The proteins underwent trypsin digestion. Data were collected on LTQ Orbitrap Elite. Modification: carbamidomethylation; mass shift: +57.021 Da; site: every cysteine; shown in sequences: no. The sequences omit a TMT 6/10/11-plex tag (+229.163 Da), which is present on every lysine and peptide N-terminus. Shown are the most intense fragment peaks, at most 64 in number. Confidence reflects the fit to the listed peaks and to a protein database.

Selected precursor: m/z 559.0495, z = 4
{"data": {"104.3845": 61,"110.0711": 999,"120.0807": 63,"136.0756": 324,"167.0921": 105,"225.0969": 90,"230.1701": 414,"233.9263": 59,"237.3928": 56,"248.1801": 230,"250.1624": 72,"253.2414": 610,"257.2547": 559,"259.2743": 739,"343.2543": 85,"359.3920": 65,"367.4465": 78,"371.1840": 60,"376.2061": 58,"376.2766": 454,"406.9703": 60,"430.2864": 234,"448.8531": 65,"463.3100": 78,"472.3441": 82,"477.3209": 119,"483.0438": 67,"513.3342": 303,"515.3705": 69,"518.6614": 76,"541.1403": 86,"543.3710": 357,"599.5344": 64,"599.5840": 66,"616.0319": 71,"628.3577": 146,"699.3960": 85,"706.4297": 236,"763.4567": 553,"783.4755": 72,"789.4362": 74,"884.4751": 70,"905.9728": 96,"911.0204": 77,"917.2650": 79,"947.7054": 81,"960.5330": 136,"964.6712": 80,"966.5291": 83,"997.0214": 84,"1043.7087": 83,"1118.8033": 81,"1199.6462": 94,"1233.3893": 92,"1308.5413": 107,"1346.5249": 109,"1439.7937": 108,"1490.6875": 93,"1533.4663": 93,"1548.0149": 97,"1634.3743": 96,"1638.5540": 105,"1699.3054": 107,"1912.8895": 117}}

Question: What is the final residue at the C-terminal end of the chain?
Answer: Lysine (K)

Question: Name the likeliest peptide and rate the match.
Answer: {"LSIYGHSQAYGQADHK": "99%"}

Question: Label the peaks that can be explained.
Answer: 376.2766 is y1; 513.3342 is y2; 628.3577 is y3; 699.3960 is y4; 884.4751 is y6; 343.2543 is b1; 430.2864 is b2; 543.3710 is b3; 706.4297 is b4; 763.4567 is b5; 515.3705 is a3; 110.0711 is immonium H; 136.0756 is immonium Y; 230.1701 is intact tag

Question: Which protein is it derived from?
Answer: Phosphohistidine phosphatase (MGAL_10B076093, A0A8B6FX39), residues 318 to 333.

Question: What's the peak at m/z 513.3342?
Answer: Peak m/z 513.3342 -> y2: the last 2 residues (HK), charge 1+.